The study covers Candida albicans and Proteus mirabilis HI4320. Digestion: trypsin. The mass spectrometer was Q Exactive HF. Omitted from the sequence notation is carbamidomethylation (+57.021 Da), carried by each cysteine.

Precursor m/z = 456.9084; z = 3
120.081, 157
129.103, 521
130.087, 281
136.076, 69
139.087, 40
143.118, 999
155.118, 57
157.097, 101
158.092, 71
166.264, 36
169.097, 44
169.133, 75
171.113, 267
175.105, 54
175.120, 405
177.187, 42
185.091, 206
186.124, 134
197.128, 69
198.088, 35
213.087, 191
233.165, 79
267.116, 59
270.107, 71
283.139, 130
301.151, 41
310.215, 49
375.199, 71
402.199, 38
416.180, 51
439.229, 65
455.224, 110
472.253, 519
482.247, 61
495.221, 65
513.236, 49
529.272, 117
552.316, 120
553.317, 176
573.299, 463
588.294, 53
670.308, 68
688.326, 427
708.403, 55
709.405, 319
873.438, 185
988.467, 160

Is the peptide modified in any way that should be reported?
Nope.

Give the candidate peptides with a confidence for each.
* GILPDGKDTPAER (0.99)

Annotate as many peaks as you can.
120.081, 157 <n/a>
129.103, 521 <n/a>
130.087, 281 <n/a>
136.076, 69 <n/a>
139.087, 40 <n/a>
143.118, 999 <a(2)>
155.118, 57 <n/a>
157.097, 101 <n/a>
158.092, 71 <y(1)-NH3>
166.264, 36 <n/a>
169.097, 44 <internal PA>
169.133, 75 <n/a>
171.113, 267 <b(2)>
175.105, 54 <n/a>
175.120, 405 <y(1)>
177.187, 42 <n/a>
185.091, 206 <internal PD-CO>
186.124, 134 <internal GK>
197.128, 69 <n/a>
198.088, 35 <n/a>
213.087, 191 <internal PD>
233.165, 79 <n/a>
267.116, 59 <n/a>
270.107, 71 <internal PDG>
283.139, 130 <n/a>
301.151, 41 <internal DGK>
310.215, 49 <n/a>
375.199, 71 <y(3)>
402.199, 38 <internal GKDT>
416.180, 51 <internal DGKD>
439.229, 65 <n/a>
455.224, 110 <y(4)-NH3>
472.253, 519 <y(4)>
482.247, 61 <n/a>
495.221, 65 <n/a>
513.236, 49 <n/a>
529.272, 117 <n/a>
552.316, 120 <n/a>
553.317, 176 <n/a>
573.299, 463 <y(5)>
588.294, 53 <n/a>
670.308, 68 <y(6)-H2O>
688.326, 427 <y(6)>
708.403, 55 <n/a>
709.405, 319 <n/a>
873.438, 185 <y(8)>
988.467, 160 <y(9)>

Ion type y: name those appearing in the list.
y1, y3, y4, y5, y6, y8 and y9.

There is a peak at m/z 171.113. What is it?
The peak at m/z 171.113 comes from b(2), that is, the first 2 residues (GI), charge 1+.